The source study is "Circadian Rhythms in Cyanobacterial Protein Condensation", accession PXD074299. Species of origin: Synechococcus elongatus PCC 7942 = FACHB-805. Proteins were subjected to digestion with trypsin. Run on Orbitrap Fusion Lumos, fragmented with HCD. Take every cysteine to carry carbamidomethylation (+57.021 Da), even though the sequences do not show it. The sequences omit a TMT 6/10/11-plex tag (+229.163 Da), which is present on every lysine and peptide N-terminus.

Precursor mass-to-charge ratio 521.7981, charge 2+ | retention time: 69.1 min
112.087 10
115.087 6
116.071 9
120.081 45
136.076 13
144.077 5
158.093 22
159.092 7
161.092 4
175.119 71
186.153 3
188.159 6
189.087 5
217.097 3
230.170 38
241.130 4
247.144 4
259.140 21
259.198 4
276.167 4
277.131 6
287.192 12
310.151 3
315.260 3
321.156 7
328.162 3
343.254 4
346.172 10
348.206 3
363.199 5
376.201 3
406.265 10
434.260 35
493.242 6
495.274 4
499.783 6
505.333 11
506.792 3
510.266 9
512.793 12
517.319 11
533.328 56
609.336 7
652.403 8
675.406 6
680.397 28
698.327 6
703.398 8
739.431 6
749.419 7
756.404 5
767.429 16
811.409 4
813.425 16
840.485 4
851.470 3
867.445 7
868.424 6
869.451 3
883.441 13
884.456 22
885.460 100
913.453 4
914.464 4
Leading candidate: GFVFSTR (very strong)
Mods: only the fixed ones; Elemental formula: C46[13C]4H76N11[15N]O12; Calculated mass: 1041.5810 Da; Matched intensity: 60%; Bond coverage: 6 of 6; Measured neutral mass: 1041.582 Da; Stretches of unproven order: none
Assigned peaks: y1 (175.119), y2 (276.167), y3 (363.199), y4 (510.266), y5 (609.336), y6 (756.404), b1 (287.192), b2 (434.260), b3 (533.328), b4 (680.397), b5 (767.429), y1-NH3 (158.093), y2-NH3 (259.140), y3-NH3 (346.172), y4-NH3 (493.242), b5-H2O (749.419), a1 (259.198), a2 (406.265), a3 (505.333), a4 (652.403), a5 (739.431), precursor-H2O++ (512.793), int(ST-CO) (161.092), int(ST) (189.087), int(FV) (247.144), imm R-NH3 (112.087), imm F (120.081), intact tag (230.170)